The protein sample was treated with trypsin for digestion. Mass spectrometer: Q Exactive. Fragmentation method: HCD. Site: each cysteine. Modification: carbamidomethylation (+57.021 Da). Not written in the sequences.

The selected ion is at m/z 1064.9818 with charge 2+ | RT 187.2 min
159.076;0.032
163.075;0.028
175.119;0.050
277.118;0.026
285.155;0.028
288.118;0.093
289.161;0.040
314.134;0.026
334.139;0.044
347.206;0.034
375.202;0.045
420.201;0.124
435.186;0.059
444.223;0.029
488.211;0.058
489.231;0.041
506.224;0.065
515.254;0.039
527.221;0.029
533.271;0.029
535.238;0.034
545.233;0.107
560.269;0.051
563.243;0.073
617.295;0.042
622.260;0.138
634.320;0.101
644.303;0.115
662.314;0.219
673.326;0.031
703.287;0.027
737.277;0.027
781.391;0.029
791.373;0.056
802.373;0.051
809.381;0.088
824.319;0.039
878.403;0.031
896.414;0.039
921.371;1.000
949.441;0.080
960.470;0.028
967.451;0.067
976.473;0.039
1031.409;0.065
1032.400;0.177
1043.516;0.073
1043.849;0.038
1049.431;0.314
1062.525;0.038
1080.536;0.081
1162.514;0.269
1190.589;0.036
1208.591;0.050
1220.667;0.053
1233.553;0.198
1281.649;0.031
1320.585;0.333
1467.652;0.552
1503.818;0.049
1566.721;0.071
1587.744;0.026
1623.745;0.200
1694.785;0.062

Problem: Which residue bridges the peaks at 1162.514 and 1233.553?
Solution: The separation is 71.039, consistent with alanine (A) at residue mass 71.037.

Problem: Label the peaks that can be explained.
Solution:
- 175.119: y1 +R
- 289.161: y3 +GG
- 420.201: y4 +M
- 622.260: y6 +SD
- 824.319: y8 +SD
- 921.371: y9 +P
- 1049.431: y10 +Q
- 1162.514: y11 +I
- 1233.553: y12 +A
- 1320.585: y13 +S
- 1467.652: y14 +F
- 1566.721: y15 +V
- 1623.745: y16 +G
- 1694.785: y17 +A
- 159.076: b2 +TG
- 288.118: b3 +E
- 435.186: b4 +F
- 506.224: b5 +A
- 563.243: b6 +G
- 662.314: b7 +V
- 809.381: b8 +F
- 896.414: b9 +S
- 967.451: b10 +A
- 1080.536: b11 +I
- 1208.591: b12 +Q
- 1032.400: y10-NH3
- 488.211: b5-H2O
- 545.233: b6-H2O
- 644.303: b7-H2O
- 791.373: b8-H2O
- 878.403: b9-H2O
- 949.441: b10-H2O
- 1062.525: b11-H2O
- 1190.589: b12-H2O
- 634.320: a7
- 781.391: a8
- 277.118: internal EF
- 334.139: internal GEF
- 375.202: internal FAGV

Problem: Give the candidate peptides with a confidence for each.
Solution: TGEFAGVFSAIQPSDSDMGGR
Probability: 99%

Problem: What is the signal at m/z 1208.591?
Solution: The ion b12 accounts for m/z 1208.591: the first 12 residues (TGEFAGVFSAIQ), charge 1+.

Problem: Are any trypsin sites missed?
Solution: Zero.

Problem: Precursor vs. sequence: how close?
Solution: Calculation gives m/z 1064.9838, hence an error of -1.9 ppm.